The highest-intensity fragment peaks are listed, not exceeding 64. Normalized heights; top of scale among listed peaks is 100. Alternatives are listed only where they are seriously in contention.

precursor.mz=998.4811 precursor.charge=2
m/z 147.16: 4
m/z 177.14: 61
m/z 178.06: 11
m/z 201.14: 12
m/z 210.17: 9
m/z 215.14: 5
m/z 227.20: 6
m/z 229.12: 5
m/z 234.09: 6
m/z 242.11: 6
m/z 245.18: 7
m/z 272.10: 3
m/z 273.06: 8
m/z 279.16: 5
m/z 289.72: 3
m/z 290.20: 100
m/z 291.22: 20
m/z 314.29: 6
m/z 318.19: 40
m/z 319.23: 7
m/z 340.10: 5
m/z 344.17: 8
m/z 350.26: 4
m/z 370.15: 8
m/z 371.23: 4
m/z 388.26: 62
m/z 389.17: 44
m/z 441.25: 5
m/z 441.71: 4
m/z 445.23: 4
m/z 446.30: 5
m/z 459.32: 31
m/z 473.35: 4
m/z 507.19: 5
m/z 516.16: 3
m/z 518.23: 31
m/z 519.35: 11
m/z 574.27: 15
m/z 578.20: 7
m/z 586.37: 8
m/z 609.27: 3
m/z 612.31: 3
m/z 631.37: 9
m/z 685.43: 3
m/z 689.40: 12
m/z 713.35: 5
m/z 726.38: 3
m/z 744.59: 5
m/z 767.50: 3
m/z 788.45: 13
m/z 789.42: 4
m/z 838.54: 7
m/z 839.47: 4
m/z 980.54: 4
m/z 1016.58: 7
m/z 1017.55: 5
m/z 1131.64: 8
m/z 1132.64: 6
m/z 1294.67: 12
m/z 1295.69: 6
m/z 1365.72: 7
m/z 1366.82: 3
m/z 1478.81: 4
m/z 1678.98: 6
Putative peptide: [+57.0215]-FLAELAYDLDVDDAPGSK
Probability correct: 70%
Not ruled out: none in contention
Measured neutral mass: 1994.948 Da
Peak identities:
147.16: y1
234.09: y2
291.22: y3
388.26: y4
459.32: y5
574.27: y6
689.40: y7
788.45: y8
1016.58: y10
1131.64: y11
1294.67: y12
1365.72: y13
1478.81: y14
318.19: b2
518.23: b4
631.37: b5
980.54: b8
441.25: y5-H2O
685.43: b6-NH3
177.14: a1
290.20: a2
519.35: b4 isotope
789.42: y8 isotope
1017.55: y10 isotope
1132.64: y11 isotope
1295.69: y12 isotope
1366.82: y13 isotope

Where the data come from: Protease: trypsin. Which fragmentation method? HCD. MS2 resolution: low (0.5 m/z tolerance).